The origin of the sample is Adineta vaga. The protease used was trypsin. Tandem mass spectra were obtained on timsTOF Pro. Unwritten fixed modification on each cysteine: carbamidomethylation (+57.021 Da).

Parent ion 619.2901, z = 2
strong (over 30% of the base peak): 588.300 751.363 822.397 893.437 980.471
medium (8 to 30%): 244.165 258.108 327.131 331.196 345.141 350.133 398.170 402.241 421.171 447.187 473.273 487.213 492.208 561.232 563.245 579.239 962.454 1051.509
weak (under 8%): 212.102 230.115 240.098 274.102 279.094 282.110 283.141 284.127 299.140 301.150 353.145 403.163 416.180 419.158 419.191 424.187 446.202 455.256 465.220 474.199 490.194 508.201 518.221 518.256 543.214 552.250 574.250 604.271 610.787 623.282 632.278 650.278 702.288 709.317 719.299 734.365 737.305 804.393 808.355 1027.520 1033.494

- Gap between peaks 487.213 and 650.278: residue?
  A residue mass of 163.063, that of tyrosine (Y), matches the observed gap of 163.065.

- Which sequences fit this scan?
  DAASAAYDAASPK [secure, 99%]

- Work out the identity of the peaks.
  822.397  y8
751.363  y7
980.471  y10
893.437  y9
588.300  y6
473.273  y5
1051.509  y11
398.170  b5-H2O
331.196  y3
327.131  b4-H2O
345.141  b4
350.133  int. AYD
258.108  b3
244.165  y2
402.241  y4
962.454  y10-H2O
487.213  b6
421.171  int. AAYD
416.180  b5
1033.494  y11-H2O
650.278  b7
632.278  b7-H2O
230.115  a3
804.393  y8-H2O
301.150  int. AASA
240.098  b3-H2O
455.256  y5-H2O

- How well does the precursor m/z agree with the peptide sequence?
  That is an error of +2.7 ppm, since the calculated m/z is 619.2884.

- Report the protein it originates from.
  Lea1-C (D4NWE1), residues 40 to 52; the same sequence is also encoded elsewhere (other genes: 2).